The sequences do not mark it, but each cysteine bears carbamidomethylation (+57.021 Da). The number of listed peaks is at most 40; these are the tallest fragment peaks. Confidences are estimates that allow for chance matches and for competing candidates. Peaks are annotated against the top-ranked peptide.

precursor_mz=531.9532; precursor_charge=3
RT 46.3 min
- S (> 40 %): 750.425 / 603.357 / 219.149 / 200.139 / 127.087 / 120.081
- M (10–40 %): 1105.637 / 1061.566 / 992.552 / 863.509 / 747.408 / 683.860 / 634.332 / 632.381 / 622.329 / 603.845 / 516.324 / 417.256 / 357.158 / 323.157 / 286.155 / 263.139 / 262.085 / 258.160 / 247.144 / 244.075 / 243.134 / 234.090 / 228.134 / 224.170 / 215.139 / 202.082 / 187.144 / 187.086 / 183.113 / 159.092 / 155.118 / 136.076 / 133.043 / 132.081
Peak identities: 417.26 (y3), 516.32 (y4), 603.36 (y5), 750.43 (y6), 863.51 (y7), 992.55 (y8), 1105.64 (y9), 603.85 (y10++), 683.86 (y11++), 228.13 (b2), 200.14 (a2), 187.14 (internal-TL-CO), 215.14 (internal-TL), 234.09 (internal-CT-CO), 243.13 (internal-LE), 244.08 (internal-CT-H2O), 262.09 (internal-CT), 120.08 (immonium F), 133.04 (immonium C(cam))
Sequence: NLCTLELFSVNRK, 99%
Formula: C69H116N20O21S
Error: +2.1 ppm
Backbone bonds with an ion: 9 of 12
Measured neutral mass: 1592.838 Da
Order not shown by the fragments: N1-L2, N11-K13

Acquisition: In terms of species, the sample is from Mus musculus. Experimental condition: treatment: pulsed SILAC heavy lysine diet. Digestion: trypsin. For these spectra the fragmentation method was HCD.